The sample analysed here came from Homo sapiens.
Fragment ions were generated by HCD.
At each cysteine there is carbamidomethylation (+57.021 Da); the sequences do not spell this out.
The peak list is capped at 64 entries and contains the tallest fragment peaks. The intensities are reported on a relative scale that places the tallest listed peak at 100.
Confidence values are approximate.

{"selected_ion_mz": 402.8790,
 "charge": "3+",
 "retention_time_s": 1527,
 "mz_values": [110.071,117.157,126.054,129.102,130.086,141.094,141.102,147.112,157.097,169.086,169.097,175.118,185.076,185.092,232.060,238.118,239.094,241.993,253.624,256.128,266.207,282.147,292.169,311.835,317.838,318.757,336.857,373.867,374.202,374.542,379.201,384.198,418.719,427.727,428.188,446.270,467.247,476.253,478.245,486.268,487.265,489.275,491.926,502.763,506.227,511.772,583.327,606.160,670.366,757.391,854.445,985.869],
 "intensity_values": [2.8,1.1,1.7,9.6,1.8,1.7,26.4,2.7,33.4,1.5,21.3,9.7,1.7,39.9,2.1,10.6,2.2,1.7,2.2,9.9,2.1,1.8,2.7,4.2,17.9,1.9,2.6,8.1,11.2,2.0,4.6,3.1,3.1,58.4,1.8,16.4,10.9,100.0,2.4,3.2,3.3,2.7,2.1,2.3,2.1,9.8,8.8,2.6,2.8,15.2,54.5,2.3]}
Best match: SPAPPSSHSLAR, 0.99
Modifications: none
Molecular formula: C51H83N17O17
Matched intensity: 88%
Bond coverage: 9 of 11
Protein: Protein Daple (CCDC88C, Q9P219)
Protein positions: 1847-1858
Organism: Homo sapiens
Observed mass: 1205.615 Da
Peak assignments: y9^2 476.253 | y8^2 427.727 | y8 854.445 | b2 185.092 | a2 157.097 | internal PA-28 141.102 | internal PA 169.097 | y9^3 317.838 | y4 446.270 | y7 757.391 | y11^3 13C 374.202 | y9-18^2 467.247 | b3-18 238.118 | b3 256.128 | y10^2 511.772 | y1 175.118 | y5 583.327 | y11^3 373.867 | y7^2 379.201 | y8-18^2 418.719 | imm. H 110.071 | y6 670.366 | y5^2 292.169 | y10-18^2 502.763 | internal PPS 282.147